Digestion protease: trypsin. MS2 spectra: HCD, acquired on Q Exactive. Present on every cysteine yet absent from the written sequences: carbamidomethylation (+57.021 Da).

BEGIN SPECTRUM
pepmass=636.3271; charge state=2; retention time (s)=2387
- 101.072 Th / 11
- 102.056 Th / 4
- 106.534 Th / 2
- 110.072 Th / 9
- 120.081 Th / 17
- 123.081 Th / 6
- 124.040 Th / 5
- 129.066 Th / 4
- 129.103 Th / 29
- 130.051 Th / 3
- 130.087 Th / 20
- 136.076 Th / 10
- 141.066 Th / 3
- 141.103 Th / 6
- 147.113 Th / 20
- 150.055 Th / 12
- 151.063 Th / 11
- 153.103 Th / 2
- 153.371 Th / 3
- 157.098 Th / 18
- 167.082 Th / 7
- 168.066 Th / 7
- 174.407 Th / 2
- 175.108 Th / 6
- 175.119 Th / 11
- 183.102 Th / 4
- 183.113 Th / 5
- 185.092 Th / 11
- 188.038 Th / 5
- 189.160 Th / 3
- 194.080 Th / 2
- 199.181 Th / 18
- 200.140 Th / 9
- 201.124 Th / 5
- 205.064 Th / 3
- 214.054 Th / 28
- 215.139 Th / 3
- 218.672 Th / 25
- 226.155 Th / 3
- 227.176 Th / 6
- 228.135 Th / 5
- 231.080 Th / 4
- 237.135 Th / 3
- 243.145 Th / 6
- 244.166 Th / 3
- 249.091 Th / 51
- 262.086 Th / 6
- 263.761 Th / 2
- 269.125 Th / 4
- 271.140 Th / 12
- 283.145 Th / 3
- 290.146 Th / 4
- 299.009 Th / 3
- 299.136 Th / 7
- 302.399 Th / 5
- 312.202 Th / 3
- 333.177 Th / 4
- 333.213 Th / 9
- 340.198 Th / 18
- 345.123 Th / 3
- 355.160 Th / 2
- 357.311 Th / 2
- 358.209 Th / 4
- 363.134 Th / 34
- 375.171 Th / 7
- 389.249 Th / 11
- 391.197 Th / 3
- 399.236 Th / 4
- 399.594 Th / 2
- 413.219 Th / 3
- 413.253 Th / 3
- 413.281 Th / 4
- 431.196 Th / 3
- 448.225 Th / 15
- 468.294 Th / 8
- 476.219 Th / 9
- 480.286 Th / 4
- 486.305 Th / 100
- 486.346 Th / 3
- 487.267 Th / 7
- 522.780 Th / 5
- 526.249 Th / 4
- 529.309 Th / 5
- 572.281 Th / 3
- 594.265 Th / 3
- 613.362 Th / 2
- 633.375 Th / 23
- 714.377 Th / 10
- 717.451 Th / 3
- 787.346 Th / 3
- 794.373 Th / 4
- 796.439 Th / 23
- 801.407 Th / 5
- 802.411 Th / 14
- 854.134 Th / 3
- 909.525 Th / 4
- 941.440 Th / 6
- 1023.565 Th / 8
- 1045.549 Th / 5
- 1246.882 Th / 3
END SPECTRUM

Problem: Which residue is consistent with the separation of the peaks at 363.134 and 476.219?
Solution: Here the gap is 113.085, a match for leucine or isoleucine (L/I) with its residue mass of 113.084.

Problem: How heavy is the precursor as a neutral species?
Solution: Result 1270.640 Da; calc: (m/z − 1.00728) × 2.

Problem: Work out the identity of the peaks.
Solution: 120.081 [imm. F], 129.103 [y1-H2O], 130.087 [y1-NH3], 136.076 [imm. Y], 147.113 [y1], 185.092 [b2-CH4SO], 231.080 [b2-H2O], 249.091 [b2], 299.136 [b3-CH4SO], 345.123 [b3-H2O], 363.134 [b3], 375.171 [internal M(ox)NI], 389.249 [y2], 391.197 [internal NIY], 448.225 [a4], 468.294 [y3-H2O], 476.219 [b4], 486.305 [y3], 487.267 [internal FPK(gg)], 633.375 [y4], 796.439 [y5], 909.525 [y6], 1023.565 [y7]

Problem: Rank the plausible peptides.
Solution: TM(ox)NIYFPK(gg)K (high)